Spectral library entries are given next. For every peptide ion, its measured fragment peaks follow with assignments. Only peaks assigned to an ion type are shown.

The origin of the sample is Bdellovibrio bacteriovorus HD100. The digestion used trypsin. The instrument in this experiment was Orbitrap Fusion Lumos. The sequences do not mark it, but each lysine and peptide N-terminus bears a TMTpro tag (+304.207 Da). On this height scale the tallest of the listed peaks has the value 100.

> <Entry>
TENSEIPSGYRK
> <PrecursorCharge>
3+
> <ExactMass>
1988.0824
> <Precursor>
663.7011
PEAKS
1011.59|100 [y6]
865.42|98 [b5]
562.84|65 [y7²⁺]
994.56|42 [y6-NH3]
978.51|41 [b6]
506.30|39 [y6²⁺]
305.21|38 [intact tag]
451.32|37 [y1]
736.38|27 [b4]
535.30|26 [b2]
497.79|21 [y6-NH3²⁺]
837.43|19 [a5]
406.26|19 [b1]
792.42|18 [y11²⁺]
727.90|16 [y10²⁺]
658.03|14 [precursor-NH3³⁺]
769.89|14 [b11²⁺]
1454.79|13 [y10]
1124.68|13 [y7]
Confidence: 0.99

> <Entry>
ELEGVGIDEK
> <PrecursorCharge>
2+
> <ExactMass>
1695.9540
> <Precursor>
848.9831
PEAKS
434.26|100 [b1]
865.49|85 [y5]
580.36|79 [y2]
832.47|75 [b5]
676.38|75 [b3]
1117.61|66 [b8]
733.40|64 [b4]
1021.58|62 [y7]
695.39|53 [y3]
451.32|53 [y1]
547.34|45 [b2]
889.49|39 [b6]
1263.71|31 [y9]
1002.58|31 [b7]
839.98|30 [precursor-H2O²⁺]
1246.66|26 [b9]
305.21|24 [intact tag]
804.48|23 [a5]
1150.62|22 [y8]
406.26|17 [a1]
808.47|14 [y4]
648.39|14 [a3]
964.56|14 [y6]
974.58|10 [a7]
562.35|10 [y2-H2O]
519.35|9 [a2]
1132.61|8 [y8-H2O]
Confidence: 0.99

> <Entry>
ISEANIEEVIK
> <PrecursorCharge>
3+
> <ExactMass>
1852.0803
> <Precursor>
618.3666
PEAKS
819.45|100 [b5]
451.32|65 [y1]
564.40|61 [y2]
634.37|34 [b3]
705.41|29 [b4]
663.47|16 [y3]
932.53|14 [b6]
792.52|12 [y4]
418.30|12 [b1]
259.09|10 [int EE]
1190.62|8 [b8]
1061.57|7 [b7]
505.33|6 [b2]
921.55|6 [y5]
243.13|5 [int IE]
186.09|4 [int AN]
241.08|4 [int EE-H2O]
487.32|4 [b2-H2O]
791.46|4 [a5]
305.21|4 [intact tag]
372.17|4 [int IEE]
904.54|3 [a6]
616.36|3 [b3-H2O]
390.30|3 [a1]
903.55|2 [y5-H2O]
802.43|2 [b5-NH3]
801.44|2 [b5-H2O]
282.71|2 [y2²⁺]
Confidence: 0.99

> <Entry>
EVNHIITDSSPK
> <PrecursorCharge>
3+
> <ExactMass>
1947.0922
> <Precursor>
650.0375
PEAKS
647.37|100 [b3]
392.72|91 [b4²⁺]
110.07|47 [H immonium]
548.37|46 [y2]
451.32|33 [y1]
938.51|18 [y6]
1051.59|17 [y7]
305.22|16 [intact tag]
784.42|14 [b4]
449.26|13 [b5²⁺]
533.33|12 [b2]
722.44|12 [y4]
Confidence: 0.98